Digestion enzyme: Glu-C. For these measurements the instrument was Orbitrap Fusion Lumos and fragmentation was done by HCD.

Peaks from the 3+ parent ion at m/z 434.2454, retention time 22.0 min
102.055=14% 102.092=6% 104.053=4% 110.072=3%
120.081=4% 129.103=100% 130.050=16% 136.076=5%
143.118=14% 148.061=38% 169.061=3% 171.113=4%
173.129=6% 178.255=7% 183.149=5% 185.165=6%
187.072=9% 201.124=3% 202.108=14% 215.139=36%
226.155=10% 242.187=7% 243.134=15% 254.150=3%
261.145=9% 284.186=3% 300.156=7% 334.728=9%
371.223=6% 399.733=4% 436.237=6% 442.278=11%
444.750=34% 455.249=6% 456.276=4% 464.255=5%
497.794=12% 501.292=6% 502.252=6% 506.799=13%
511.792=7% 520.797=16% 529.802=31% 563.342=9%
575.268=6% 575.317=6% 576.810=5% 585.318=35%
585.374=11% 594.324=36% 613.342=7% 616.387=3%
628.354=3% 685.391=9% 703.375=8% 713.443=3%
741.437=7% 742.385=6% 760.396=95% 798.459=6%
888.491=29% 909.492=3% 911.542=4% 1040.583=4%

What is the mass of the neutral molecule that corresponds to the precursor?
1299.714 Da, from (m/z − 1.00728) × 3.

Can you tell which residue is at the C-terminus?
E (glutamate).

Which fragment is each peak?
102.055 → imm E
130.050 → y1-H2O
143.118 → int(GL-CO)
148.061 → y1
169.061 → int(EG-H2O)
171.113 → int(GL)
173.129 → int(SL-CO)
187.072 → int(EG)
201.124 → int(SL)
215.139 → a2
242.187 → int(LK)
243.134 → b2
261.145 → y2
300.156 → b3
436.237 → y8-NH3++
444.750 → y8++
501.292 → y9++
511.792 → b10-H2O++
520.797 → b10++
529.802 → y10++
575.317 → y5
585.318 → y11-H2O++
594.324 → y11++
703.375 → y6
742.385 → y7-H2O
760.396 → y7
888.491 → y8
1040.583 → b10

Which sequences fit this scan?
IEGLKGQRASLE (99%)

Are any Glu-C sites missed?
1, on the C-terminal side of E2.

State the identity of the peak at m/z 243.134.
The peak at m/z 243.134 comes from b2, that is, the first 2 residues (IE), charge 1+.

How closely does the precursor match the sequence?
The deviation from the calculated m/z of 434.2455 is -0.2 ppm.

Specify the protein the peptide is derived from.
Keratin, type II cytoskeletal 8 (KRT8, P05787), residues 321 to 332.